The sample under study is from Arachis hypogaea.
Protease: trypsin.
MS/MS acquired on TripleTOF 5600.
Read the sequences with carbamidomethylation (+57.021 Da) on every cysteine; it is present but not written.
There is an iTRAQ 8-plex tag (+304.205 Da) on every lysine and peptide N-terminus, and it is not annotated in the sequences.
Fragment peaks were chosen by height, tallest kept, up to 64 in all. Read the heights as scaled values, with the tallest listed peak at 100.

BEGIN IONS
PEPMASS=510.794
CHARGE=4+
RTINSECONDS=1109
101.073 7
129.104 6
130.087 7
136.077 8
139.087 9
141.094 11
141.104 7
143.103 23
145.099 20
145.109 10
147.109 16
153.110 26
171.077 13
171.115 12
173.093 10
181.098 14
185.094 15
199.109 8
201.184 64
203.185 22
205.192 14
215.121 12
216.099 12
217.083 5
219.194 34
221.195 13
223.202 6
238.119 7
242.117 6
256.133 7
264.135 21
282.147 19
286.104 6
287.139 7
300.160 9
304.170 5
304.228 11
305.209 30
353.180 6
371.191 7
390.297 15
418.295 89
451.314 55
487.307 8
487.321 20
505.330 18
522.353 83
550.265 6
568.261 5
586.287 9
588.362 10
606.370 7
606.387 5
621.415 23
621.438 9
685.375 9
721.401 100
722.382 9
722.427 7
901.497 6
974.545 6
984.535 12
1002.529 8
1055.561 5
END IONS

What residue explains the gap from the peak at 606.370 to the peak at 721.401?
The residue mass of aspartate (D) is 115.027, which matches the gap of 115.031.

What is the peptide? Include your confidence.
LSTDPTTASQLVAK - almost certain

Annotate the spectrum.
173.09 -> internal-TA, 305.21 -> cleaved tag, 371.19 -> internal-PTTA, 390.30 -> a1, 418.30 -> b1, 451.31 -> y1, 487.32 -> b2-H2O, 505.33 -> b2, 522.35 -> y2, 588.36 -> b3-H2O, 606.37 -> b3, 621.42 -> y3, 721.40 -> b4, 901.50 -> b6-H2O, 1002.53 -> b7-H2O

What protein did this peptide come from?
mitochondrial processing peptidase (Ahy_A07g036377, A0A445CG04), residues 302 to 315 (other genes whose proteins hold it: 1).

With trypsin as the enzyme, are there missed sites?
No, none.